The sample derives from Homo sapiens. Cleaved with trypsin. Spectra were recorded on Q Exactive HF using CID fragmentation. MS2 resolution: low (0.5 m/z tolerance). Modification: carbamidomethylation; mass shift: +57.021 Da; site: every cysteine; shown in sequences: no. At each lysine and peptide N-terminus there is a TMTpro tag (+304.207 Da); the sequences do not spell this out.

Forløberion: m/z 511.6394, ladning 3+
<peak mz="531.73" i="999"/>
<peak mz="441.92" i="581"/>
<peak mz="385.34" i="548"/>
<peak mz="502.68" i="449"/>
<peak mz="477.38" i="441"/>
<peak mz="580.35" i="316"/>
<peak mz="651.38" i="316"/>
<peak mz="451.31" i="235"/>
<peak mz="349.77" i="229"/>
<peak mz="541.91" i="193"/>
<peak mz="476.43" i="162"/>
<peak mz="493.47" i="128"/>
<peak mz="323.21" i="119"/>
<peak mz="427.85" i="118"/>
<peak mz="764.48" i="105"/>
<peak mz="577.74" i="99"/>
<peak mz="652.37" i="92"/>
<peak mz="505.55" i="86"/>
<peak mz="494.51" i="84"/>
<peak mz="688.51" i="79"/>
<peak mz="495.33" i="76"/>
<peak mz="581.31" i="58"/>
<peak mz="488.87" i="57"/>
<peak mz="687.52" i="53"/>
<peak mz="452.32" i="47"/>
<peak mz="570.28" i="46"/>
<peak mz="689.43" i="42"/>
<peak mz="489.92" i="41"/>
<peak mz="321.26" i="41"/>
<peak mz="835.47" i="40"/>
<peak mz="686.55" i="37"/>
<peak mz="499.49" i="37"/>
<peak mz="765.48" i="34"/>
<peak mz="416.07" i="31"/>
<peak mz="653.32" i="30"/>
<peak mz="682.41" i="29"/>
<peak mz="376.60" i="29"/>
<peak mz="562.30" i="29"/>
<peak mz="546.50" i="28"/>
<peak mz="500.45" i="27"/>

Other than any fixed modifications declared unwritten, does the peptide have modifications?
No modification to report.

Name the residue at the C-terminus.
That is lysine (K).

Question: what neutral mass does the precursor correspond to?
Subtract 1.00728 from the m/z and multiply the result by 3: 1531.896 Da.

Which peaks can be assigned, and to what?
451.31 [y1 +K]; 580.35 [y2 +E]; 651.38 [y3 +A]; 764.48 [y4 +L]; 835.47 [y5 +A]; 546.50 [y7^2 +QQ]; 570.28 [b2 +HQ]; 349.77 [b3^2 +Q]; 385.34 [b4^2 +A]; 441.92 [b5^2 +L]; 477.38 [b6^2 +A]; 541.91 [b7^2 +E]; 562.30 [y2-H2O]; 505.55 [p-H2O^3]; 452.32 [y1 iso1]; 581.31 [y2 iso1]; 652.37 [y3 iso1]; 765.48 [y4 iso1]

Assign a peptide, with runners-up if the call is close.
HQQALAEK, probability 99%

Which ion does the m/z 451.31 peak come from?
The signal at m/z 451.31 corresponds to y1, namely the last residue (K), charge 1+.

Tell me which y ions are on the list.
y1, y2, y3, y4, y5 and y7.

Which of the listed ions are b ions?
b2, b3, b4, b5, b6 and b7.